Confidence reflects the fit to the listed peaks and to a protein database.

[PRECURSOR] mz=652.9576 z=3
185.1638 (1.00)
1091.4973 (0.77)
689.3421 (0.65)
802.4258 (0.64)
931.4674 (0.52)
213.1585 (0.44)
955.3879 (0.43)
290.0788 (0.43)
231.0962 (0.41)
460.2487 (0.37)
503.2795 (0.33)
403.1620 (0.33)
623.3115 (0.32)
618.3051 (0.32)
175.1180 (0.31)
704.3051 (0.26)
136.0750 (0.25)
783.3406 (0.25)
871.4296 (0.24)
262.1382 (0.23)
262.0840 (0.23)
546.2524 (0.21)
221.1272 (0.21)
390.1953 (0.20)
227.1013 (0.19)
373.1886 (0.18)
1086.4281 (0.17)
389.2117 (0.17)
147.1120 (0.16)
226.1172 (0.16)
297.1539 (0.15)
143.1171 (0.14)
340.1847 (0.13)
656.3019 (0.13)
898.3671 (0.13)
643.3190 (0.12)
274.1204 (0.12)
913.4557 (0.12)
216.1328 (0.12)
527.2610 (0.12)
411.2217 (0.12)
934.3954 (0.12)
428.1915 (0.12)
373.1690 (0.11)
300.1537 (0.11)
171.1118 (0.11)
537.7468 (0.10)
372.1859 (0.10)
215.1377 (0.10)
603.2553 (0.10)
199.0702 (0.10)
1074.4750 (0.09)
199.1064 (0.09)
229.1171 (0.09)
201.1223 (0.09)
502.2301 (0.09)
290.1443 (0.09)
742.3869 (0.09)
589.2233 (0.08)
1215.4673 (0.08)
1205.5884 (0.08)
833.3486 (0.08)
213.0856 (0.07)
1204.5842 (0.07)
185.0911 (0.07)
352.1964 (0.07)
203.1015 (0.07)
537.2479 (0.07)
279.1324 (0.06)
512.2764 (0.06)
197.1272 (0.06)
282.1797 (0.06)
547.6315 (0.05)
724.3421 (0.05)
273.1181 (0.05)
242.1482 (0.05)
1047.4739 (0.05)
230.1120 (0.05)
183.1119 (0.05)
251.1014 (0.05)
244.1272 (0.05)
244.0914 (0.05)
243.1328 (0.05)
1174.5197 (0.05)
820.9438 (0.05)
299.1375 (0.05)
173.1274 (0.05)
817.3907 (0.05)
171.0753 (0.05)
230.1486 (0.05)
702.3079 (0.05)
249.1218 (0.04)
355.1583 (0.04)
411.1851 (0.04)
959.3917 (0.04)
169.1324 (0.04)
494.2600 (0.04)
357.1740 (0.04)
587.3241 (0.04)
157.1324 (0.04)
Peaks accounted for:
175.12: y1 +R
290.14: y2 +D
389.21: y3 +V
460.25: y4 +A
623.31: y5 +Y
783.34: y6 +C[Carbamidomethyl]
898.37: y7 +D
955.39: y8 +G
1086.43: y9 +M
1215.47: y10 +E
216.13: b2 +SK
221.13: b5 2+ +PGA
512.28: b6 +A
643.32: b7 +M
742.39: b8 +V
871.43: b9 +E
1174.52: b12 +MGD
273.12: y2-NH3
372.19: y3-NH3
199.11: b2-NH3
352.20: b4-H2O
226.12: internal PGA
274.12: internal AAM
297.15: internal PGAA
428.19: internal PGAAM
527.26: internal PGAAMV
136.08: Y immonium
Candidates:
* SKPGAAMVEMGDC[Carbamidomethyl]YAVDR (confidence 99%)
Mods: carbamidomethylation on C13 | Molecular formula: C80H129N23O28S3 | Calculated mass: 1955.8540 Da | Error: -1.5 ppm | Explained intensity: 28% | Source protein: Heterogeneous nuclear ribonucleoprotein L (HNRNPL, A0A671URG9) | Protein's organism: Sparus aurata | Observed mass: 1955.851 Da | Residues whose order the peaks leave open: S1-K2, P3-A5
Looks chimeric with: VLC[Carbamidomethyl]ELADLQDK, 2+, precursor 652.33. Ions: y1 147.11, b2 213.16, y2 262.14, b3 373.19, y3 390.20, b4 502.23, y4 503.28, y5 618.31, y6 689.34, y7 802.43, y8 931.47, y9 1091.50, y10 1204.58

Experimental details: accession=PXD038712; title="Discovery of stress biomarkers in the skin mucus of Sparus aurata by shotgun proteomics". The analysed material came from Sparus aurata. Sample details: material: skin mucus; treatment: repeated net-handling. Protease used: trypsin. Measurements were performed with Q Exactive as the instrument.